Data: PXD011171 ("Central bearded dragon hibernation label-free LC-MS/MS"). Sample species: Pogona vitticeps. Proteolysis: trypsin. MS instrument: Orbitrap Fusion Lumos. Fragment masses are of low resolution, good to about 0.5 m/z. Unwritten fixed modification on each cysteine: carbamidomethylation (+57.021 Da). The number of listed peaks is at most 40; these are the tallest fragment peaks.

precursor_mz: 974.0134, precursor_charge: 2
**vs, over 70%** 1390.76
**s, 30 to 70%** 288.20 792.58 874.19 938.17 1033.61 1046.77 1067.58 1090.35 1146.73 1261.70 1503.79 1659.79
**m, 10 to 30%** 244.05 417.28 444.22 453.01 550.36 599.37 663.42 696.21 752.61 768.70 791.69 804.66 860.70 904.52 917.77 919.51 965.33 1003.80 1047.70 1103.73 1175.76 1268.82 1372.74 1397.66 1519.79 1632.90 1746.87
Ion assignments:
- 1390.76: y11
- 1261.70: y10
- 288.20: y2
- 1146.73: y9
- 1033.61: y8
- 874.19: y14++
- 1503.79: y12
- 1659.79: b14
- 444.22: b4
- 1372.74: y11-H2O
- 1746.87: y14
- 663.42: y5
- 965.33: parent-H2O++
- 919.51: y7
- 550.36: y4
- 1397.66: b12
- 1632.90: y13
- 696.21: y11++
- 752.61: y12++
First choice: SINEIEDLNQKIFDLR
How sure: 99%
Calculated mass: 1946.0109 Da
Mass error: +0.7 ppm
Intensity explained: 55%
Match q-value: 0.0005
From protein: Troponin I, cardiac muscle (TNNI3, A0ABM5EI20)
Position in protein: 155-170
Precursor neutral mass: 1946.012 Da